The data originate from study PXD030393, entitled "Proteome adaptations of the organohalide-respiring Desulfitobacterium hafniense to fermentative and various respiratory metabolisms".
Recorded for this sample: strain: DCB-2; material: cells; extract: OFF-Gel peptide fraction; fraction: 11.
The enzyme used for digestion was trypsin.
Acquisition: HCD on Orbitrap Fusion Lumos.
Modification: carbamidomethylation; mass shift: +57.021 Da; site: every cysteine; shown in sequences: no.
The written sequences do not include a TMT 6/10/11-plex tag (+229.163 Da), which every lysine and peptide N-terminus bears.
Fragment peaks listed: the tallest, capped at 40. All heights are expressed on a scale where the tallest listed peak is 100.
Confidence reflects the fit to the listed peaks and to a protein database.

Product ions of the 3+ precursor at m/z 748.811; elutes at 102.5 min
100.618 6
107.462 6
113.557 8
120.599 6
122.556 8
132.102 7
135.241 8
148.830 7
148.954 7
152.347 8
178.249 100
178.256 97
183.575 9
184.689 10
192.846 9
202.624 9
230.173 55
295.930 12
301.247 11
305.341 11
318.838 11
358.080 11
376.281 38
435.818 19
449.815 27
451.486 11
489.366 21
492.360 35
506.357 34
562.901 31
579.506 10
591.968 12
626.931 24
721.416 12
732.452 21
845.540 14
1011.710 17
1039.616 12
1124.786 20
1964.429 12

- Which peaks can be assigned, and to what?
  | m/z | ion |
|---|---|
| 376.281 | y1 +K |
| 489.366 | y2 +L |
| 732.452 | y4 +NE |
| 845.540 | y5 +L |
| 449.815 | b4++ |
| 1011.710 | b5 +I |
| 506.357 | b5++ |
| 1124.786 | b6 +I |
| 562.901 | b6++ |
| 626.931 | b7++ +Q |
| 230.173 | intact tag |

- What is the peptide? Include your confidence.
  TKPLIIQM[Oxidation]LNELK
Reliability: 99%
Alternatives: n/a